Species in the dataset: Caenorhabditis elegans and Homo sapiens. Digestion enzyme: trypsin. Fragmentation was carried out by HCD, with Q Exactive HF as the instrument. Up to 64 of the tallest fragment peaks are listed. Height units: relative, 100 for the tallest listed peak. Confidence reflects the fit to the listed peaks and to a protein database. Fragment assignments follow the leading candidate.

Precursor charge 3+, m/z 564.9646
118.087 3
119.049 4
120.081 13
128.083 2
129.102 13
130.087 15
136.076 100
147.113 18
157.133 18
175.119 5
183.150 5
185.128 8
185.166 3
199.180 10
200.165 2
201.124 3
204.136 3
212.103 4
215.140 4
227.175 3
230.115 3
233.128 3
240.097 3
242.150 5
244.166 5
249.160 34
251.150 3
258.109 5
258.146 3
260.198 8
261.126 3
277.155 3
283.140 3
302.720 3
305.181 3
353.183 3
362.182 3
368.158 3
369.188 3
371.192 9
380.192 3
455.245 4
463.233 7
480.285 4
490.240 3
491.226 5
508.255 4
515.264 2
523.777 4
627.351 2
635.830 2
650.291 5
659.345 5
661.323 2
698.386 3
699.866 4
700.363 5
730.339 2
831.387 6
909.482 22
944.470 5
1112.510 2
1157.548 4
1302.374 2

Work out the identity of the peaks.
y_1 +K at 147.113; y_2 +I at 260.198; y_4 +GY at 480.285; y_5 +F at 627.351; y_6 +A at 698.386; y_8 +PN at 909.482; y_8^2 at 455.245; y_9^2 +H at 523.777; b_2 +YL at 277.155; y_1-H2O at 129.102; y_1-NH3 at 130.087; y_9-NH3^2 at 515.264; y_11-H2O^2 at 635.830; y_12-H2O^2 at 699.866; y_12-NH3^2 at 700.363; a_2 at 249.160; int PN at 212.103; int QE-CO at 230.115; int QE-H2O at 240.097; int LQ at 242.150; int LH at 251.150; int QE at 258.109; int PNA at 283.140; int LQE-H2O at 353.183; int ELH-H2O at 362.182; int LQE at 371.192; int ELH at 380.192; int QELH at 508.255; int PNAFGY at 650.291; immonium F at 120.081; immonium Y at 136.076

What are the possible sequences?
1. YLQELHPNAFGYIK: 99%

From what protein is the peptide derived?
LRRCT domain-containing protein (lron-7, A0A4V0IJI7, Caenorhabditis elegans), residues 456 to 469.

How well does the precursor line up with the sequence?
Computed m/z 564.9630, giving +2.8 ppm error.

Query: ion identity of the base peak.
What appears at m/z 136.076 is immonium Y, namely the immonium ion of tyrosine.

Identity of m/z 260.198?
mz=260.198; ion=y_2; description=the last 2 residues (IK), charge 1+